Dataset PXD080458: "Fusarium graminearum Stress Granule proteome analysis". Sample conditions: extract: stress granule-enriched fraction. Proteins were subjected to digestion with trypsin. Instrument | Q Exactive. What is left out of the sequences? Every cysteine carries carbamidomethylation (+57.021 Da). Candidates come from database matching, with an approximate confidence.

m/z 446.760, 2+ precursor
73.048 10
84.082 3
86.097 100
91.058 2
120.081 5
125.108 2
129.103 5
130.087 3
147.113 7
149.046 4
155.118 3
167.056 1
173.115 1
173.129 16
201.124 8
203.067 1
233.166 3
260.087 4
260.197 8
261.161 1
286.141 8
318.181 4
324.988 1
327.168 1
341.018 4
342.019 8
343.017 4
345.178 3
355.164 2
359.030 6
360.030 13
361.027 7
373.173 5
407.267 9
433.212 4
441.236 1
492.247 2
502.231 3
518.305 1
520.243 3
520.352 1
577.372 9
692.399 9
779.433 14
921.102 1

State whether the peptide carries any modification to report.
None.

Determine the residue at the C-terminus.
That is lysine (K).

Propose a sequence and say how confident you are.
LSDGLFLK [secure, 99%]

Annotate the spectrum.
- y1, 147.113
- y2, 260.197
- y3, 407.267
- y4, 520.352
- y5, 577.372
- y6, 692.399
- y7, 779.433
- b2, 201.124
- b4, 373.173
- y1-H2O, 129.103
- y1-NH3, 130.087
- b4-H2O, 355.164
- a2, 173.129
- a4, 345.178
- int. SD, 203.067
- int. LF-CO, 233.166
- int. SDG, 260.087
- int. LF, 261.161
- int. DGL, 286.141
- int. GLF, 318.181
- int. DGLF, 433.212
- imm. K-NH3, 84.082
- imm. L/I, 86.097
- imm. F, 120.081

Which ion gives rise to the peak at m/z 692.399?
The m/z 692.399 peak is y6, meaning the last 6 residues (DGLFLK), charge 1+.

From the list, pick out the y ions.
y1, y2, y3, y4, y5, y6 and y7.

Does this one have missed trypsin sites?
No, none.

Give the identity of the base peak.
What appears at m/z 86.097 is imm. L/I, namely the immonium ion of leucine or isoleucine.